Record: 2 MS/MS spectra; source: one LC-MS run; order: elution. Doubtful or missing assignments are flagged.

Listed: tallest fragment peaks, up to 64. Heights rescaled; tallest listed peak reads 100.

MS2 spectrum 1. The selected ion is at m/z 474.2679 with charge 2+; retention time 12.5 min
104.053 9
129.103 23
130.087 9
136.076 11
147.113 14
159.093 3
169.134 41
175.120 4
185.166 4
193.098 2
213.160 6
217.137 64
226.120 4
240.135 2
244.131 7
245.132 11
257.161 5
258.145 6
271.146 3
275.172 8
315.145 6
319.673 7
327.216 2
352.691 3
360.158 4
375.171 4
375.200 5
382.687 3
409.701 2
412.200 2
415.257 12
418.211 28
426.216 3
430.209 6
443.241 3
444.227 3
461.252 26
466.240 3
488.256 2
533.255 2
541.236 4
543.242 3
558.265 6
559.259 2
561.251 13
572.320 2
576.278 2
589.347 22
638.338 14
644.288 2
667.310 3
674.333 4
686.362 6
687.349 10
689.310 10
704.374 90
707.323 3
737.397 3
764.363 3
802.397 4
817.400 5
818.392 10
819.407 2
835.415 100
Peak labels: 147.113: y1 +K, 461.252: b4, 589.347: b5 +K, 704.374: b6 +D, 352.691: b6²⁺, 129.103: y1-H2O, 130.087: y1-NH3, 443.241: b4-H2O, 444.227: b4-NH3, 572.320: b5-NH3, 686.362: b6-H2O, 687.349: b6-NH3
What it could be: {"KFGQKDPK": 0.35}

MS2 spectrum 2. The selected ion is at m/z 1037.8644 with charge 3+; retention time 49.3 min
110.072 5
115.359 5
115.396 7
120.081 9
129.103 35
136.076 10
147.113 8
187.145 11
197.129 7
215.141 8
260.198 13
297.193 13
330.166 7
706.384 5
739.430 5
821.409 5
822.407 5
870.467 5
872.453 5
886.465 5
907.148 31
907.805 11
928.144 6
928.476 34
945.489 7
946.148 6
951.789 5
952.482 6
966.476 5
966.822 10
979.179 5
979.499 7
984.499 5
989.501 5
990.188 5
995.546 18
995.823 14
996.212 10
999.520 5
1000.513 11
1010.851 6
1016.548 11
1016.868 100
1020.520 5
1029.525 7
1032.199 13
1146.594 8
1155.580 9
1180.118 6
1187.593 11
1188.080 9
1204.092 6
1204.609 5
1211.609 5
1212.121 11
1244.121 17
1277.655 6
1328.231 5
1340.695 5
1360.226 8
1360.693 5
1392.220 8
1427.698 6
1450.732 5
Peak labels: 147.113: y1 +K, 260.198: y2 +I, 706.384: y6, 821.409: y7 +D, 928.144: y23³⁺, 215.141: b2 +IT, 330.166: b3 +D, 739.430: b7, 870.467: b8 +M, 999.520: b9 +E, 1146.594: b10 +F, 129.103: y1-H2O, 197.129: b2-H2O, 187.145: a2, 1032.199: precursor-NH3³⁺, 120.081: imm F
What it could be: {"ITDPAKLMEFIEQEEKM(+15.99)LKDM(+15.99)VAEIK": 0.90}
Precursor error: +4.0 ppm

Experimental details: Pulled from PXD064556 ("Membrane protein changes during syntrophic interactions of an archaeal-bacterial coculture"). Species listed for the study: Nitratidesulfovibrio vulgaris str. Hildenborough and Methanococcus maripaludis S2. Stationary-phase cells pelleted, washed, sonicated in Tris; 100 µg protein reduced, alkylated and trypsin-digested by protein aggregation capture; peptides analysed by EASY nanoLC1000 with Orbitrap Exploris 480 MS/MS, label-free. Conditions of this sample: treatment: monoculture; material: whole cells; medium: CCMA medium, anaerobic, 37 °C; time: stationary phase. Digest: trypsin. Instrument: Orbitrap Exploris 480; fragmentation: HCD.